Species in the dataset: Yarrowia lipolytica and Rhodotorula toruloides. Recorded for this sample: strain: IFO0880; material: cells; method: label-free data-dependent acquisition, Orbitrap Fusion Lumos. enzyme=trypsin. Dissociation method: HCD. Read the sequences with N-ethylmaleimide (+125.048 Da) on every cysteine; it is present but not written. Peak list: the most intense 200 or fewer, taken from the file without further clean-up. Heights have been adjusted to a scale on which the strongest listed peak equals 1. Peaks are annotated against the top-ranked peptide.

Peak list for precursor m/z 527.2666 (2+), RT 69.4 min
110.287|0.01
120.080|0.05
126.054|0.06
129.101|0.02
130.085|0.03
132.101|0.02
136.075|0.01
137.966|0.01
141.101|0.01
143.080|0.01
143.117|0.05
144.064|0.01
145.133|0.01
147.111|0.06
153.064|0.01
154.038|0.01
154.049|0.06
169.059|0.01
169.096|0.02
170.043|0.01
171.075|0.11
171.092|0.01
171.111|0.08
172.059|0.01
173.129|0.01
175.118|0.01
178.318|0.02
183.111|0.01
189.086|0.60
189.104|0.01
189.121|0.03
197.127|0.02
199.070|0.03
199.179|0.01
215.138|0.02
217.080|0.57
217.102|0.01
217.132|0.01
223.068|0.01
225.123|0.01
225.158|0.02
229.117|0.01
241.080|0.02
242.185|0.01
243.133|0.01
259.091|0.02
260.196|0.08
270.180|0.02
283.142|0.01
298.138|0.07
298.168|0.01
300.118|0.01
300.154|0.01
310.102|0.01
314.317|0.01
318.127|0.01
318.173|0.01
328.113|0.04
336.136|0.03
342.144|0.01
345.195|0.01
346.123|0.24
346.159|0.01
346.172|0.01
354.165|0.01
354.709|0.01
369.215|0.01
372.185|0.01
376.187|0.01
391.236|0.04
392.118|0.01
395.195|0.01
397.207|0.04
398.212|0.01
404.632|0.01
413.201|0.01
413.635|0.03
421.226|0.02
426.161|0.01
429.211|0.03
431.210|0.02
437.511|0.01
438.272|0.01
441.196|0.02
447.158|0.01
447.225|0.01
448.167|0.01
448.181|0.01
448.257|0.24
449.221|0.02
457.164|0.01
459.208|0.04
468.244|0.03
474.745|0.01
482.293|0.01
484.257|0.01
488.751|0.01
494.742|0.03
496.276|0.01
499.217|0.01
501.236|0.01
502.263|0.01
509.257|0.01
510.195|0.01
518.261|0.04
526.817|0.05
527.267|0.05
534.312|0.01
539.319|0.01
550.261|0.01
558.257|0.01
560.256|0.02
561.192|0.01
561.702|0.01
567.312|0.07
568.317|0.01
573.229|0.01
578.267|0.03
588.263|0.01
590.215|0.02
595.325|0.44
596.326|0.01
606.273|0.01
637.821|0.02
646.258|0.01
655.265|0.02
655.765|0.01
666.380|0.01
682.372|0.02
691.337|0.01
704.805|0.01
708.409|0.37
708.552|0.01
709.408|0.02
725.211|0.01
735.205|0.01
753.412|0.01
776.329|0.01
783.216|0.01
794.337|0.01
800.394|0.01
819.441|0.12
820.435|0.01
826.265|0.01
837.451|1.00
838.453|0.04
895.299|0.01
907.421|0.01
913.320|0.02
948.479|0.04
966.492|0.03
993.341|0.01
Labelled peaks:
y1 +K	147.111
y2 +L	260.196
y3 +M	391.236
y4 +G	448.257
y5 +F	595.325
y5(2+)	298.168
y6 +L	708.409
y6(2+)	354.709
y7 +E	837.451
y8 +E	966.492
b2 +SE	217.080
b3 +E	346.123
b4 +L	459.208
b5 +F	606.273
b7 +GM	794.337
b8 +L	907.421
y1-H2O	129.101
y1-NH3	130.085
y2-H2O	242.185
y7-H2O	819.441
y8-H2O	948.479
y8-H2O(2+)	474.745
b2-H2O	199.070
b3-H2O	328.113
b4-H2O	441.196
b5-H2O	588.263
b7-H2O	776.329
a2	189.086
a3	318.127
a4	431.210
parent-H2O(2+)	518.261
parent(2+)	527.267
internal-EL-CO	215.138
internal-EL-H2O	225.123
internal-EE-H2O	241.080
internal-EL	243.133
internal-EE	259.091
internal-FGM	336.136
internal-ELFG	447.225
internal-LFGM	449.221
F immonium	120.080
y5+i	596.326
y6+i	709.408
y7+i	838.453
Best match: SEELFGMLK (confident, 99%)
Mods: none; Molecular formula: C47H76N10O15S; Mass error: -2.5 ppm; Matched intensity: 73%; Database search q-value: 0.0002; Residues the ladder does not order: none